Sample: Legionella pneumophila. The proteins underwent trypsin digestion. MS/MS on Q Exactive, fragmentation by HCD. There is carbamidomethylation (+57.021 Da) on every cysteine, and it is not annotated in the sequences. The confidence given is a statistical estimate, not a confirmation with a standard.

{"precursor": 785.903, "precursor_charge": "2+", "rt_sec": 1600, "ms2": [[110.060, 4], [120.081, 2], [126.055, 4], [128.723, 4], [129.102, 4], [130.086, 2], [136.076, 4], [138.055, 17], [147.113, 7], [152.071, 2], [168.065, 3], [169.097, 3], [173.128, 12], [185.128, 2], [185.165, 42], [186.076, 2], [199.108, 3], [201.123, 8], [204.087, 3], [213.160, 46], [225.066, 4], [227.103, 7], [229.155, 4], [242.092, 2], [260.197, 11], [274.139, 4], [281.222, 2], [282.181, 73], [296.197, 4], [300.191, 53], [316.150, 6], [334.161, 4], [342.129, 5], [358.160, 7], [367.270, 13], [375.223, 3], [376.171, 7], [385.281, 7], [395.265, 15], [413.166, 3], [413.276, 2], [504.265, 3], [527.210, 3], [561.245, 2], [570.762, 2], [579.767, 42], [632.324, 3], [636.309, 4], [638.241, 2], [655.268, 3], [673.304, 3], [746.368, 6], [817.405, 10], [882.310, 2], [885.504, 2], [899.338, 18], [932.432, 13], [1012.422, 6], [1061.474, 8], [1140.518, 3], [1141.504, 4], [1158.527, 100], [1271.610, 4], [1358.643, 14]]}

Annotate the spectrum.
ion	m/z
y(1)-H2O	129.102
y(1)-NH3	130.086
y(1)	147.113
int(LS-CO)	173.128
a(2)	185.165
int(PE-CO)	199.108
int(LS)	201.123
b(2)	213.160
int(PE)	227.103
y(2)	260.197
b(3)-H2O	282.181
b(3)	300.191
int(PED)	342.129
int(EDI)	358.160
y(3)	375.223
a(4)	385.281
b(4)-H2O	395.265
int(PEDA)	413.166
b(4)	413.276
y(4)	504.265
int(PEDAN)	527.210
y(10)-H2O++	570.762
y(10)++	579.767
y(5)	632.324
y(11)++	636.309
int(PEDANQ)	655.268
y(6)	746.368
y(7)	817.405
y(8)	932.432
y(9)	1061.474
y(10)-H2O	1140.518
y(10)-NH3	1141.504
y(10)	1158.527
y(11)	1271.610
y(12)	1358.643

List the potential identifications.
{"VLSLPEDANQEDIK": "99%"}

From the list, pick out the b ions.
b2, b3 and b4.

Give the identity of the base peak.
m/z: 1158.527 | Ion: y(10) | Description: the last 10 residues (PEDANQEDIK), charge 1+